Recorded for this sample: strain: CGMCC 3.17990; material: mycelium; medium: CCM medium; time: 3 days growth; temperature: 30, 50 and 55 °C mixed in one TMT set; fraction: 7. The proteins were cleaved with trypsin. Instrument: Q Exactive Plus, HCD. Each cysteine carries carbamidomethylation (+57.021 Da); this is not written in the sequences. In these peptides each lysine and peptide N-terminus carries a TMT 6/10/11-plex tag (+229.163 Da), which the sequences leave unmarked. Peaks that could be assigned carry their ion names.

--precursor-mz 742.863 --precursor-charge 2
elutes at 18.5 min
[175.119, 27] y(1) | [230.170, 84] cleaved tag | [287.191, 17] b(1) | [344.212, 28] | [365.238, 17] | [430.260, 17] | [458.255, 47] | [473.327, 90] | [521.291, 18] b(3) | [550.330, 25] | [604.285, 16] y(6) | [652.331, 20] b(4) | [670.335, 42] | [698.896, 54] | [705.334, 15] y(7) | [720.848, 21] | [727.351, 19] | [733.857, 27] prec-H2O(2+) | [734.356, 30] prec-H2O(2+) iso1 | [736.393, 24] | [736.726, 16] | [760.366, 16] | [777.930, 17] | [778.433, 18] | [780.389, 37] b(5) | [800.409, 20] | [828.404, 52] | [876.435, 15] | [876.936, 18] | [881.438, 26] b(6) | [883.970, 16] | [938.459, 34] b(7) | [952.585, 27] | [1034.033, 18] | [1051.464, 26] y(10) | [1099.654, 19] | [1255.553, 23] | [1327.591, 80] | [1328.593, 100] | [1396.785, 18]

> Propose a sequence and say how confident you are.
GFSMQTGPSGMR, probability 0.99

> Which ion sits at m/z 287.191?
What appears at m/z 287.191 is b(1), namely the first residue (G), charge 1+.

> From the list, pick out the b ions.
b1, b3, b4, b5, b6 and b7.

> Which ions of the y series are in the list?
y1, y6, y7 and y10.